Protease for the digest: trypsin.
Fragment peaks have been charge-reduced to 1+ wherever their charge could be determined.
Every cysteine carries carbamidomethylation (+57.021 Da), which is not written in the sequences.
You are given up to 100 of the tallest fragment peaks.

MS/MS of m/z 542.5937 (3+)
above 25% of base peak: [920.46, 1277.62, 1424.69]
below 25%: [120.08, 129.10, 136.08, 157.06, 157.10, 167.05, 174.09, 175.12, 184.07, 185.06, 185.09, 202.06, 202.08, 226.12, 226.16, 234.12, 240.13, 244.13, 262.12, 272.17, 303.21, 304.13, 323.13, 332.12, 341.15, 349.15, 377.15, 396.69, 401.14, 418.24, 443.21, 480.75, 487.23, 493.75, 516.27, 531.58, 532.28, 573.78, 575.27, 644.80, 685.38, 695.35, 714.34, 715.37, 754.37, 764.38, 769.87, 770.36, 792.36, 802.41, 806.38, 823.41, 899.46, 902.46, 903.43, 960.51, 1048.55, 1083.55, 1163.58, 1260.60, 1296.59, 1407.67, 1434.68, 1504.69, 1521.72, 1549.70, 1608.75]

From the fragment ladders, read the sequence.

The precursor ion (m/z 542.5937, charge 3+) has a neutral mass of 1624.759 Da.

Take water plus a proton (19.018) as the start and read the y series from the C-terminus:
y2 303.21: +284.19 = a gap, perhaps K + R
y3 418.24: +115.03 = D
y4 532.28: +114.04 = N
y5 695.35: +163.07 = Y
y6 823.41: +128.06 = Q
y7 920.46: +97.05 = P
y8 1048.55: +128.09 = K
y9 1163.58: +115.03 = D
y10 1277.62: +114.04 = N
y11 1424.69: +147.07 = F
Step from the final y ion to the whole peptide (MH+): 201.08 = a gap, perhaps N + S

Beginning at a proton (1.007), read the b ions from the N-terminus:
b2 202.08: +201.07 = a gap, perhaps N + S
b3 349.15: +147.07 = F

Sequence with mass gaps: <gap 201.07>FNDKPQYND<gap 284.19>.

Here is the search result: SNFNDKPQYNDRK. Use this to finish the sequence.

The gap of 201.07 is SN, calculated 201.075.
The gap of 284.19 is RK, calculated 284.196.
Whole peptide: calculated 1624.759 Da, measured 1624.759.

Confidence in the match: 0.99
What each peak is: 303.21 is y2; 418.24 is y3; 532.28 is y4; 695.35 is y5; 823.41 is y6; 920.46 is y7; 1048.55 is y8; 1163.58 is y9; 1277.62 is y10; 1424.69 is y11; 769.87 is y12++; 202.08 is b2; 349.15 is b3; 129.10 is y1-H2O; 806.38 is y6-NH3; 902.46 is y7-H2O; 903.43 is y7-NH3; 573.78 is y9-NH3++; 1260.60 is y10-NH3; 1407.67 is y11-NH3; 1521.72 is y12-NH3; 184.07 is b2-H2O; 185.06 is b2-NH3; 332.12 is b3-NH3; 174.09 is a2; 226.12 is internal PQ; 226.16 is internal KP; 234.12 is internal NF-CO; 244.13 is internal DK; 262.12 is internal NF; 377.15 is internal FND; 120.08 is immonium F; 136.08 is immonium Y